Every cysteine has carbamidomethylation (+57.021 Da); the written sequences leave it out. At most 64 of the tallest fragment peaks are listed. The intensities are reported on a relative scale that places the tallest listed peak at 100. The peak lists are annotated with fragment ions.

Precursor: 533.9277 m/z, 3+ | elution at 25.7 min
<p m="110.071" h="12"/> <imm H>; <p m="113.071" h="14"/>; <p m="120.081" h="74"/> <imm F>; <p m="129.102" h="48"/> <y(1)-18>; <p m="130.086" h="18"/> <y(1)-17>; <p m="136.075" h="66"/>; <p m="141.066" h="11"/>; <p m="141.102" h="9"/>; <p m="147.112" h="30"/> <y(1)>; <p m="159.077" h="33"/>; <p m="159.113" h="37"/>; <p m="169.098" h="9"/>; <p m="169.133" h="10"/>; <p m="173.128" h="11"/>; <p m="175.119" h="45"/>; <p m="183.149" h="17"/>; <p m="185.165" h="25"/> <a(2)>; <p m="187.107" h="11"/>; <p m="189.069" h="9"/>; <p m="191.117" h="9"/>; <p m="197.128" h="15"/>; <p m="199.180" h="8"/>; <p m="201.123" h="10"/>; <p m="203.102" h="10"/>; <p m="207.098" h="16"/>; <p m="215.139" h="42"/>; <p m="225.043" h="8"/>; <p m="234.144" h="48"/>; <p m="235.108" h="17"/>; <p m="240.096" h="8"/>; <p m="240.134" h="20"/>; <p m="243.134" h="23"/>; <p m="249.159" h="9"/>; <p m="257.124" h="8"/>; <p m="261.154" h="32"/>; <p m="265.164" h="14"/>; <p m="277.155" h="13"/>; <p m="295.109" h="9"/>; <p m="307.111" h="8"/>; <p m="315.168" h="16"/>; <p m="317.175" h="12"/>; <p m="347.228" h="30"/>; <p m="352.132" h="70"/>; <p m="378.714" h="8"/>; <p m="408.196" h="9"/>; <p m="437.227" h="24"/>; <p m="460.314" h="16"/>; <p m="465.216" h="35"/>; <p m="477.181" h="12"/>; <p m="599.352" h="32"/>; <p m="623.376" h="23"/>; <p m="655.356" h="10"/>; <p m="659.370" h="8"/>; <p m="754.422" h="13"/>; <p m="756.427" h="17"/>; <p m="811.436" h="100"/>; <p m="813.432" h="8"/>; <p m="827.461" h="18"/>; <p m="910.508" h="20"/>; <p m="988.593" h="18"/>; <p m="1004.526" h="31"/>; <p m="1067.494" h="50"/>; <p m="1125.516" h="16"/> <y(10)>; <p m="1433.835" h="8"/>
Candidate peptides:
  LVDFPMDGHACPLK (prob. 0.60)
  anything else (prob. 0.40)
Measured neutral mass: 1598.761 Da
Looks chimeric with: ASVGMYLISK/2 at m/z 534.79, with 159.077: b(2) | 234.144: y(2) | 315.168: b(4) | 347.228: y(3) | 460.314: y(4) | 623.376: y(5) | 754.422: y(6) | 811.436: y(7) | 910.508: y(8)

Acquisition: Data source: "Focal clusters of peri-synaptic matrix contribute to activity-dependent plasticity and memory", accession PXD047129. Source species: Mus musculus. The enzyme used for digestion was trypsin. The data come from Q Exactive HF.